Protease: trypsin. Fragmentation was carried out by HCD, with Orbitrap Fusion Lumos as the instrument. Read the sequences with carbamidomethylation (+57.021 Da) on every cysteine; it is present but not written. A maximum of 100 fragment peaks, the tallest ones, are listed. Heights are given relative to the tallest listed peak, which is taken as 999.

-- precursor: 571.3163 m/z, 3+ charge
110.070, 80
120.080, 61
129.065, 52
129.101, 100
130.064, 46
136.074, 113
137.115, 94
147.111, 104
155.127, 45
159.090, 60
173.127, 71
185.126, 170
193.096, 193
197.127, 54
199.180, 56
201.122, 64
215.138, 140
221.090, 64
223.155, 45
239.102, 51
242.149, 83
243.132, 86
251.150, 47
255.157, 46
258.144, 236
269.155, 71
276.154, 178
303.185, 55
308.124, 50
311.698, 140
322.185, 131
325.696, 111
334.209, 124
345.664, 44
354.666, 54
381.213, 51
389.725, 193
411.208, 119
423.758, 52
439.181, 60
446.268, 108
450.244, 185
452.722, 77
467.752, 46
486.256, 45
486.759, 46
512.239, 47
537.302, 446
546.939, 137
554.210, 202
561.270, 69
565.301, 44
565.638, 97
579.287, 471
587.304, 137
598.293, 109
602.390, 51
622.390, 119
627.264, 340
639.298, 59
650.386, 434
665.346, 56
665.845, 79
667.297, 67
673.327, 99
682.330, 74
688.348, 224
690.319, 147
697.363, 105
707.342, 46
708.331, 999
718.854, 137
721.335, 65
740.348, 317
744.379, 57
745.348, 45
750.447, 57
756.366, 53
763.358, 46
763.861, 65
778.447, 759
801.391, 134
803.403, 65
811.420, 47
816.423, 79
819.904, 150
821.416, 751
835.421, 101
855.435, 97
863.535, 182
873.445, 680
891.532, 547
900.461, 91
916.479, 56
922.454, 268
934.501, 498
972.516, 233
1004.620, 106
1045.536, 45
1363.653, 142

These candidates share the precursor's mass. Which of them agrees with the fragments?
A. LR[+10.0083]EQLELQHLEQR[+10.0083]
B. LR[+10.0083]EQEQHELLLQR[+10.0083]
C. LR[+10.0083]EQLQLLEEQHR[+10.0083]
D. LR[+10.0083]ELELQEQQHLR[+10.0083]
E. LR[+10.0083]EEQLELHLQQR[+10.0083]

Candidate C: LR[+10.0083]EQLQLLEEQHR[+10.0083]. Count of matched b and y ions: 5 for A, 4 for B, 19 for C, 1 for D and 1 for E.

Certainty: 99%
Peak identities: {"110.070": "H immonium", "185.126": "y1", "215.138": "internal-LE-CO", "242.149": "internal-QL", "243.132": "internal-LE", "269.155": "b4^2", "322.185": "y2", "325.696": "b5^2", "345.664": "y5-H2O^2", "354.666": "y5^2", "381.213": "b6-NH3^2", "389.725": "b6^2", "411.208": "y6^2", "446.268": "b7^2", "450.244": "y3", "467.752": "y7^2", "537.302": "b4", "561.270": "y4-H2O", "565.638": "prec-NH3^3", "579.287": "y4", "622.390": "a5", "650.386": "b5", "690.319": "y5-H2O", "708.331": "y5", "750.447": "a6", "778.447": "b6", "803.403": "y6-H2O", "821.416": "y6", "863.535": "a7", "891.532": "b7", "916.479": "y7-H2O", "934.501": "y7", "1004.620": "b8", "1045.536": "y8-NH3"}